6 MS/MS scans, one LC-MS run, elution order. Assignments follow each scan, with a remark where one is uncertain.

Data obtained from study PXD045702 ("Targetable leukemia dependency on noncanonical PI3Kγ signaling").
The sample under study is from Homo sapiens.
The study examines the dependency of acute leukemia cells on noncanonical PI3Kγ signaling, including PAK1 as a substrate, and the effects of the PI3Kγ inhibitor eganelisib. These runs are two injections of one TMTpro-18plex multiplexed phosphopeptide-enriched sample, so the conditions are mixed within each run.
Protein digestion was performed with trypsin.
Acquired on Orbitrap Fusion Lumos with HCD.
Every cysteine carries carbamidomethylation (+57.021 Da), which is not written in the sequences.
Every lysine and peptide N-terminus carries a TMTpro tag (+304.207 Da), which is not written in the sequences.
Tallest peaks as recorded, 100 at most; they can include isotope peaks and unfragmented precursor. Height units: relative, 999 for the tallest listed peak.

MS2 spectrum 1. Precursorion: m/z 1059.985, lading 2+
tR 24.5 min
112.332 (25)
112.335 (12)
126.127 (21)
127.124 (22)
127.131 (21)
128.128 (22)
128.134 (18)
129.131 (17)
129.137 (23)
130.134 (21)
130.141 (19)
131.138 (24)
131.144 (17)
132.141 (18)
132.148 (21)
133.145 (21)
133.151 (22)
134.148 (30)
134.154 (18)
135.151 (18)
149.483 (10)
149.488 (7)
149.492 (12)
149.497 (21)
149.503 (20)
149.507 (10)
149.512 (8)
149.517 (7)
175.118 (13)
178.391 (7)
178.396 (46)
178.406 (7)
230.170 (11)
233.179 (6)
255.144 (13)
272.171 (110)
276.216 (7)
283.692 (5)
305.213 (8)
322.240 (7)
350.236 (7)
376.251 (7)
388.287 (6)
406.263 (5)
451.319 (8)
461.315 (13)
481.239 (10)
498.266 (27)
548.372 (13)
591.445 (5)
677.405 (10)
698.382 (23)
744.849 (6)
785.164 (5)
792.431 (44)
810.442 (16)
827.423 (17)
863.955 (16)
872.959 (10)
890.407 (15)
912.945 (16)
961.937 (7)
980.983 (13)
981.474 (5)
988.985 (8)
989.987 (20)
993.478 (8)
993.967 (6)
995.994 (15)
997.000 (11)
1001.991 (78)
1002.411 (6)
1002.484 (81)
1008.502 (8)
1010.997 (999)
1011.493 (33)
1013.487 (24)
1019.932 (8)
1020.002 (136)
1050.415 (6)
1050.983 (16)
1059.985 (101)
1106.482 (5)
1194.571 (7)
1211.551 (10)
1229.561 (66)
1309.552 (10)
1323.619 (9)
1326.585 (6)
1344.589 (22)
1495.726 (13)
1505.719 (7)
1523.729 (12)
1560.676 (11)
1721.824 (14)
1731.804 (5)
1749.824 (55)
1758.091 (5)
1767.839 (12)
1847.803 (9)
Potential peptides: {"RFS(ph)DSEGEETVPEPR": "near certain"}
Bond coverage: 9 of 14
Peaks accounted for:
126.127,reporter
127.124,reporter
127.131,reporter
128.128,reporter
128.134,reporter
129.131,reporter
129.137,reporter
130.134,reporter
130.141,reporter
131.138,reporter
131.144,reporter
132.141,reporter
132.148,reporter
133.145,reporter
133.151,reporter
134.148,reporter
134.154,reporter
135.151,reporter
175.118,y1
255.144,y2-NH3
272.171,y2
305.213,intact tag
461.315,b1
481.239,y4-NH3
498.266,y4
677.405,b3-H3PO4
698.382,y6
792.431,b4-H3PO4
827.423,y7
890.407,b4
1008.502,b6-H3PO4
1010.997,prec-H3PO4^2
1011.493,prec-H3PO4^2 M+1
1013.487,y9
1050.983,prec-H2O^2
1059.985,prec^2
1106.482,b6
1194.571,b8-H3PO4
1211.551,y11-H2O
1229.561,y11
1323.619,b9-H3PO4
1326.585,y12-H2O
1344.589,y12
1523.729,b11-H3PO4
1560.676,y14-H3PO4
1749.824,b13-H3PO4
1847.803,b13

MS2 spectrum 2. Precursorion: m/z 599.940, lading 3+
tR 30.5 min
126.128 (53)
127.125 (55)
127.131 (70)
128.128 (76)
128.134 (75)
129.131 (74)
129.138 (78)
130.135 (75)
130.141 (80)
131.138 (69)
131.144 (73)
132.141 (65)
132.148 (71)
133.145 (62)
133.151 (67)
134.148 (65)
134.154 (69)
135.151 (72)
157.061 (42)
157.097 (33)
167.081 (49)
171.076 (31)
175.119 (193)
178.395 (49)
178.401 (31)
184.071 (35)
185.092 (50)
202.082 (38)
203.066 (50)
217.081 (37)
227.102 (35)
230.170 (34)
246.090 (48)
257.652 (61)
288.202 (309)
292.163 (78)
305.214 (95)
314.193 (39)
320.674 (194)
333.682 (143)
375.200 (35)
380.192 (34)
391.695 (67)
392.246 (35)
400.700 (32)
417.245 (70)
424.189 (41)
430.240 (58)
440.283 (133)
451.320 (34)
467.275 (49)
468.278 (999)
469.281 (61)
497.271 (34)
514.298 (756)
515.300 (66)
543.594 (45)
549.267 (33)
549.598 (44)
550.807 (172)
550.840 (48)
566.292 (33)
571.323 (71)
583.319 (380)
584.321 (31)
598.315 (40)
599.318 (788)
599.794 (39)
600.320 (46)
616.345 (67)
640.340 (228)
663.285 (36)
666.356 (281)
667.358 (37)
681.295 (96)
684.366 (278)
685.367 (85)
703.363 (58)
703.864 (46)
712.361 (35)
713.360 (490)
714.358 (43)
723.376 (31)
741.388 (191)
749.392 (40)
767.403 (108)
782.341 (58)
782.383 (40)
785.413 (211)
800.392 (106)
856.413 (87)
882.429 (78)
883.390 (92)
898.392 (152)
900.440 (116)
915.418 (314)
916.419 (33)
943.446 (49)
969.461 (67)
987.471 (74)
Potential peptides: {"YMNSDTTS(ph)PELR": "near certain"}
Bond coverage: 10 of 11
Peaks accounted for:
126.128,reporter
127.125,reporter
127.131,reporter
128.128,reporter
128.134,reporter
129.131,reporter
129.138,reporter
130.135,reporter
130.141,reporter
131.138,reporter
131.144,reporter
132.141,reporter
132.148,reporter
133.145,reporter
133.151,reporter
134.148,reporter
134.154,reporter
135.151,reporter
175.119,y1
184.071,int NS-H2O
202.082,int NS
203.066,int SD
217.081,int DT
227.102,int PE
246.090,int MN
257.652,y4^2
288.202,y2
292.163,y5-H3PO4^2
305.214,intact tag
417.245,y3
440.283,a1
468.278,b1
469.281,b1 M+1
497.271,y4-NH3
514.298,y4
515.300,y4 M+1
571.323,a2
583.319,y5-H3PO4
584.321,y5-H3PO4 M+1
663.285,y5-H2O
681.295,y5
684.366,y6-H3PO4
685.367,y6-H3PO4 M+1
713.360,b3
714.358,b3 M+1
782.341,y6
782.383,b4-H2O
785.413,y7-H3PO4
800.392,b4
883.390,y7
898.392,b5-NH3
900.440,y8-H3PO4
915.418,b5
916.419,b5 M+1
987.471,y9-H3PO4

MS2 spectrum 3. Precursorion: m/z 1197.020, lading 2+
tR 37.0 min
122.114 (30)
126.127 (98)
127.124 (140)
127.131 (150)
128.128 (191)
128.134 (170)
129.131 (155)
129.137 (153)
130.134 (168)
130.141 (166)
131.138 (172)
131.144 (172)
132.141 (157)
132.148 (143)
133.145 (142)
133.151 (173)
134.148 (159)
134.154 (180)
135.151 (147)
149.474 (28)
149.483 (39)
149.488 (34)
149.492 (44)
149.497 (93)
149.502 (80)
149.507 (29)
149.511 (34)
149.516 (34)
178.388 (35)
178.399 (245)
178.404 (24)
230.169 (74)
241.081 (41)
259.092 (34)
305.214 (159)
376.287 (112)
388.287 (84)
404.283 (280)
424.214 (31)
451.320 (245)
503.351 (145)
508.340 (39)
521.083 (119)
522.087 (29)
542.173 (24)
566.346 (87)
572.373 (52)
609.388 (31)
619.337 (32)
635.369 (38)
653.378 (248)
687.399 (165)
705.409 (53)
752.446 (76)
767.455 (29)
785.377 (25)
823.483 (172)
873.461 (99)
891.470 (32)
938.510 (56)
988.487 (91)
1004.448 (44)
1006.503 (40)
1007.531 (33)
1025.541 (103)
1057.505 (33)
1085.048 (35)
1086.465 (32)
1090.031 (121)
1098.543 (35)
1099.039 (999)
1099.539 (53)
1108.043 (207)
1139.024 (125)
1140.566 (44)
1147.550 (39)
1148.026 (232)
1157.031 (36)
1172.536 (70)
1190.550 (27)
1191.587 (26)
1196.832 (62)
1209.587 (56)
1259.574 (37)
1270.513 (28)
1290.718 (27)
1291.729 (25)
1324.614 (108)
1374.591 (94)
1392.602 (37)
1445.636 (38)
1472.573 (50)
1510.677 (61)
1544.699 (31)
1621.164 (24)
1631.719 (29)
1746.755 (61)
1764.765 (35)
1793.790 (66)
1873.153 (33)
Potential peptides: {"VVS(ph)DADDS(ph)DSDAVSDK": "near certain"}
Bond coverage: 12 of 15
Peaks accounted for:
126.127,reporter
127.124,reporter
127.131,reporter
128.128,reporter
128.134,reporter
129.131,reporter
129.137,reporter
130.134,reporter
130.141,reporter
131.138,reporter
131.144,reporter
132.141,reporter
132.148,reporter
133.145,reporter
133.151,reporter
134.148,reporter
134.154,reporter
135.151,reporter
305.214,intact tag
376.287,a1
404.283,b1
451.320,y1
503.351,b2
566.346,y2
572.373,b3-H3PO4
635.369,y3-H2O
653.378,y3
687.399,b4-H3PO4
752.446,y4
785.377,b4
823.483,y5
873.461,b6-H3PO4
938.510,y6
988.487,b7-H3PO4
1007.531,y7-H2O
1025.541,y7
1086.465,b7
1140.566,y8
1148.026,prec-H3PO4^2
1209.587,y9-H3PO4
1270.513,b9-H3PO4
1324.614,y10-H3PO4
1472.573,b11-H3PO4
1510.677,y12-H3PO4

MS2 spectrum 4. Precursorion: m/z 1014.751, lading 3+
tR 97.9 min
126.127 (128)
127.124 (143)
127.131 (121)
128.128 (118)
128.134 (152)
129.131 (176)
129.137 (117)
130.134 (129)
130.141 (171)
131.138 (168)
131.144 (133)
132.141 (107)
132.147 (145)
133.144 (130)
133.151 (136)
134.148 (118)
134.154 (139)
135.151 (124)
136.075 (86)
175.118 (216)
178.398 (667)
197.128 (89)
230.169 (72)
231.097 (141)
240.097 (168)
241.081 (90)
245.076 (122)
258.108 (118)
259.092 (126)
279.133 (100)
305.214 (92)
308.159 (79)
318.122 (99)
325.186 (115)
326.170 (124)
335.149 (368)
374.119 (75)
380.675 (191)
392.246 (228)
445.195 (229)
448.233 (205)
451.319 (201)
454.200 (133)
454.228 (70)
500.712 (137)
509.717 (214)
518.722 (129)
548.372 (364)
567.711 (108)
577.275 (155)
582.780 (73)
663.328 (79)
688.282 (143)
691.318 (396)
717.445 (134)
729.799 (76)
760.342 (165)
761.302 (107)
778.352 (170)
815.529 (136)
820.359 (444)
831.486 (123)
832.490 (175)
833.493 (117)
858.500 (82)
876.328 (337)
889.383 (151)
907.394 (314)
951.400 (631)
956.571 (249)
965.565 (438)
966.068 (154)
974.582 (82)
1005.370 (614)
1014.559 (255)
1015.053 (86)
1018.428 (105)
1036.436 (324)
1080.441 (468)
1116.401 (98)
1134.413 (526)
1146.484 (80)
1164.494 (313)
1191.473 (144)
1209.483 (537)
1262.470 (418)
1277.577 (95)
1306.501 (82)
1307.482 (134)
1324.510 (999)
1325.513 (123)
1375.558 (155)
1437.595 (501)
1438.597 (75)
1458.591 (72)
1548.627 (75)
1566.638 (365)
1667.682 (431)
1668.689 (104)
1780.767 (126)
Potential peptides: {"SS(ph)SDDEEQLTELDEEMENEICR": "likely", "SSS(ph)DDEEQLTELDEEMENEICR": "long shot"}
Same sequence; the site is what is uncertain.
Peaks accounted for, assuming the first:
126.127,reporter
127.124,reporter
127.131,reporter
128.128,reporter
128.134,reporter
129.131,reporter
129.137,reporter
130.134,reporter
130.141,reporter
131.138,reporter
131.144,reporter
132.141,reporter
132.147,reporter
133.144,reporter
133.151,reporter
134.148,reporter
134.154,reporter
135.151,reporter
175.118,y1
231.097,int TE
240.097,int EQ-H2O
241.081,int EE-H2O
245.076,int DE
258.108,int EQ
259.092,int EE
305.214,intact tag
318.122,y2-NH3
335.149,y2
374.119,int DEE
392.246,b1
448.233,y3
577.275,y4
663.328,b4-H3PO4
691.318,y5
761.302,b4
778.352,b5-H3PO4
820.359,y6
876.328,b5
907.394,b6-H3PO4
951.400,y7
1005.370,b6
1036.436,b7-H3PO4
1080.441,y8
1116.401,b7-H2O
1134.413,b7
1164.494,b8-H3PO4
1191.473,y9-H2O
1209.483,y9
1262.470,b8
1277.577,b9-H3PO4
1306.501,y10-H2O
1307.482,y10-NH3
1324.510,y10
1325.513,y10 M+1
1375.558,b9
1437.595,y11
1438.597,y11 M+1
1458.591,b10-H2O
1548.627,y12-H2O
1566.638,y12
1667.682,y13
1668.689,y13 M+1
1780.767,y14

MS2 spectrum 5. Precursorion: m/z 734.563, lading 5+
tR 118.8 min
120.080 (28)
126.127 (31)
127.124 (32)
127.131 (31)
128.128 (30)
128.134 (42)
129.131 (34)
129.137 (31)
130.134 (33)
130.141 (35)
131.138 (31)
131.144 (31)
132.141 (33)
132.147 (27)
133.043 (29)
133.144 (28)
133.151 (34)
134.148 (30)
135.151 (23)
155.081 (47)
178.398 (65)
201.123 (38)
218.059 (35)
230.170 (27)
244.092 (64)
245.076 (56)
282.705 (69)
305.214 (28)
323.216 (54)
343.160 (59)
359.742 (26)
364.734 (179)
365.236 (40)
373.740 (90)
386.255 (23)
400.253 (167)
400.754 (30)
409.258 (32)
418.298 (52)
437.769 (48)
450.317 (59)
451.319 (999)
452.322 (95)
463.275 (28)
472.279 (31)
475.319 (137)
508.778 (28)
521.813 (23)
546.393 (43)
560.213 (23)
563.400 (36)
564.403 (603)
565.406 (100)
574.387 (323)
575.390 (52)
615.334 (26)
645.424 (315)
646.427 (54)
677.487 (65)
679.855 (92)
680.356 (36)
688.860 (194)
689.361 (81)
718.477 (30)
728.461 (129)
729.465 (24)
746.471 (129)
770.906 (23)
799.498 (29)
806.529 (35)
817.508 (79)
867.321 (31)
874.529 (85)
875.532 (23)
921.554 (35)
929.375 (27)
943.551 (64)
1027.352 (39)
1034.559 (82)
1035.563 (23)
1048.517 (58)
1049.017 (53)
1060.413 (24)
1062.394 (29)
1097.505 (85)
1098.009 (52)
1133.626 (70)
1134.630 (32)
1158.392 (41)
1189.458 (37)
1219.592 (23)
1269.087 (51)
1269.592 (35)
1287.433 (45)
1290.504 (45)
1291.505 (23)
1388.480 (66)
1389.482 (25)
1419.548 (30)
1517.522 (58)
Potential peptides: {"LGVATAGCVNEVTEMECGRS(ph)EIDELIK": "near certain"}
Bond coverage: 15 of 26
Peaks accounted for:
126.127,reporter
127.124,reporter
127.131,reporter
128.128,reporter
128.134,reporter
129.131,reporter
129.137,reporter
130.134,reporter
130.141,reporter
131.138,reporter
131.144,reporter
132.141,reporter
132.147,reporter
133.043,immonium C(cam)
133.144,reporter
133.151,reporter
134.148,reporter
135.151,reporter
201.123,int VT
218.059,int GC
244.092,int NE
245.076,int DE
282.705,y2^2
305.214,intact tag
343.160,int VNE
418.298,b1
451.319,y1
452.322,y1 M+1
475.319,b2
546.393,a3
564.403,y2
565.406,y2 M+1
574.387,b3
575.390,b3 M+1
645.424,b4
646.427,b4 M+1
677.487,y3
718.477,a5
728.461,b5-H2O
729.465,b5-H2O M+1
746.471,b5
799.498,b6-H2O
806.529,y4
817.508,b6
874.529,b7
875.532,b7 M+1
921.554,y5
1034.559,b8
1035.563,b8 M+1
1048.517,y15-H3PO4^2
1049.017,y15-H3PO4^2 M+1
1097.505,y15^2
1098.009,y15^2 M+1
1133.626,b9
1134.630,b9 M+1
1219.592,y18-H3PO4^2
1269.087,b21-H3PO4^2
1269.592,b21-H3PO4^2 M+1

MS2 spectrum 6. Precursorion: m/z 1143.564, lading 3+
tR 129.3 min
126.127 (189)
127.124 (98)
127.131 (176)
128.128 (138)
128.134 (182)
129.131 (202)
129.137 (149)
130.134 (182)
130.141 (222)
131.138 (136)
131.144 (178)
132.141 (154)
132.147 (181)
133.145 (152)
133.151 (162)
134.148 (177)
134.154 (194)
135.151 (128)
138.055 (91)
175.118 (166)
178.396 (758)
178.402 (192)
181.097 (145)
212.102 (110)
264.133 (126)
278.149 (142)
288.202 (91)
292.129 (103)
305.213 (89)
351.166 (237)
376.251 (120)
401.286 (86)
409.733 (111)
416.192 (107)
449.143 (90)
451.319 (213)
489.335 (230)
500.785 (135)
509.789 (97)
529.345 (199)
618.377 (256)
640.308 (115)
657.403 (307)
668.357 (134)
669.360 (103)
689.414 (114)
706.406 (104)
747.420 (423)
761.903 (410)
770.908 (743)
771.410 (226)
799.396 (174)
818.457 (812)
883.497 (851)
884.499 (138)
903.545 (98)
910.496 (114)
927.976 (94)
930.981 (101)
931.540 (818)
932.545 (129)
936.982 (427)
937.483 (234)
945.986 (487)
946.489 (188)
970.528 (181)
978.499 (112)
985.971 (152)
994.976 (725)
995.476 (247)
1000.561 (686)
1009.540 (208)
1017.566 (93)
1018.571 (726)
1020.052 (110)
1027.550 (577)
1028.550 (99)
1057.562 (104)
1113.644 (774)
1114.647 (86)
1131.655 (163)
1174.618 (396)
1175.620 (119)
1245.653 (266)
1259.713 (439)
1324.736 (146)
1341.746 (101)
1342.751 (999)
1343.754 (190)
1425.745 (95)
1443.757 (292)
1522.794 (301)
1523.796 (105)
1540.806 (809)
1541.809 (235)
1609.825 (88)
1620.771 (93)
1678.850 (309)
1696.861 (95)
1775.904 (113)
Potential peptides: {"ALEEALSIQT(ph)PPSS(ph)PPTAFGSPEGAGALLR": "likely", "ALEEALSIQT(ph)PPS(ph)SPPTAFGSPEGAGALLR": "long shot"}
Same sequence; the site is what is uncertain.
Peaks accounted for, assuming the first:
126.127,reporter
127.124,reporter
127.131,reporter
128.128,reporter
128.134,reporter
129.131,reporter
129.137,reporter
130.134,reporter
130.141,reporter
131.138,reporter
131.144,reporter
132.141,reporter
132.147,reporter
133.145,reporter
133.151,reporter
134.148,reporter
134.154,reporter
135.151,reporter
175.118,y1
288.202,y2
292.129,int FGS
305.213,intact tag
376.251,b1
401.286,y3
449.143,int PPSS(ph)
489.335,b2
529.345,y5
618.377,b3
657.403,y7
747.420,b4
761.903,y16-H2O^2
770.908,y16^2
771.410,y16^2 M+1
818.457,b5
883.497,y9
884.499,y9 M+1
903.545,a6
931.540,b6
932.545,b6 M+1
945.986,y20-H3PO4^2
946.489,y20-H3PO4^2 M+1
970.528,y10
985.971,y20-H2O^2
994.976,y20^2
995.476,y20^2 M+1
1000.561,b7-H2O
1009.540,y11-H2O
1018.571,b7
1027.550,y11
1028.550,y11 M+1
1113.644,b8-H2O
1114.647,b8-H2O M+1
1131.655,b8
1174.618,y12
1175.620,y12 M+1
1245.653,y13
1259.713,b9
1342.751,b10-H3PO4
1343.754,b10-H3PO4 M+1
1425.745,y15-H2O
1443.757,y15
1522.794,y16-H2O
1523.796,y16-H2O M+1
1540.806,y16
1541.809,y16 M+1
1609.825,y17-H3PO4
1696.861,y18-H3PO4